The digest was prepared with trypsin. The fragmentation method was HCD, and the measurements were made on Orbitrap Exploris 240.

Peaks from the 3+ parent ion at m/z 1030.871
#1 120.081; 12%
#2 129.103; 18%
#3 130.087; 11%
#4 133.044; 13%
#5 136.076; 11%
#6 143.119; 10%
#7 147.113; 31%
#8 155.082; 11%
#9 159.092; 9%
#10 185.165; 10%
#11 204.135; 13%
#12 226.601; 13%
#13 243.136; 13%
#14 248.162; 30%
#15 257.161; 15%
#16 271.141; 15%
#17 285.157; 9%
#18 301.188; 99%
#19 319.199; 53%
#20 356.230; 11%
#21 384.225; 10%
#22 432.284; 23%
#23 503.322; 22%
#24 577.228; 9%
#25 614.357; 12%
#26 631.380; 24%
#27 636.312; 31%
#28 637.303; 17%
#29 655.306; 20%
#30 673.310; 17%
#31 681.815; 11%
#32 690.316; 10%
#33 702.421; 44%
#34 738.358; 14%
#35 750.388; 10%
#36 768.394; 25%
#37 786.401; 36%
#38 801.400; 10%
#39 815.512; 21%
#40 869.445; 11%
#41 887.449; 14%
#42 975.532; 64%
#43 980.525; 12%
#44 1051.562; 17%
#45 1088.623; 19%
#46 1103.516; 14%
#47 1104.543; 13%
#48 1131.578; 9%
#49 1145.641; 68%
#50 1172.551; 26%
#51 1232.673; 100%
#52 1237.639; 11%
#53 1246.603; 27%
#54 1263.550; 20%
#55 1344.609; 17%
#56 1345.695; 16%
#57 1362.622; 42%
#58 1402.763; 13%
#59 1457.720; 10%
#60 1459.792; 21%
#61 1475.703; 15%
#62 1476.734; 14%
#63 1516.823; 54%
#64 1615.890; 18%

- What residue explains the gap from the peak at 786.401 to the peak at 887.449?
  Measured gap 101.048 versus residue mass 101.048: a match to threonine (T).

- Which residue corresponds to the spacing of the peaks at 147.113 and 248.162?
  The two peaks differ by 101.049; this matches threonine (T), residue mass 101.048.

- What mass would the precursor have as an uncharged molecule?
  3089.591 Da; that is (m/z − 1.00728) times 3.

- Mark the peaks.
  y1 +K 147.113, y2 +T 248.162, y3 +A 319.199, y4 +L 432.284, y5 +A 503.322, y6 +Q 631.380, y7 +A 702.421, y8 +I 815.512, y9 +C[Carbamidomethyl] 975.532, y10 +L 1088.623, y11 +G 1145.641, y12 +S 1232.673, y14 +GI 1402.763, y15 +G 1459.792, y16 +G 1516.823, y17 +V 1615.890, b2 +IE 243.136, b8 673.310, b9 +I 786.401, b10 +T 887.449, b12 +TD 1103.516, b13 +C[Carbamidomethyl] 1263.550, b14 +V 1362.622, b15 +I 1475.703, y1-H2O 129.103, y1-NH3 130.087, y3-H2O 301.188, y6-NH3 614.357, b8-H2O 655.306, b9-H2O 768.394, b10-H2O 869.445, b14-H2O 1344.609, b15-H2O 1457.720, int(AQA) 271.141, int(GGGI) 285.157, int(IAQA) 384.225, immonium C(cam) 133.044

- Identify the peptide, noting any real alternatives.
  1. IEGGGGTTITTDC[Carbamidomethyl]VIVGGGISGLC[Carbamidomethyl]IAQALATK, 99%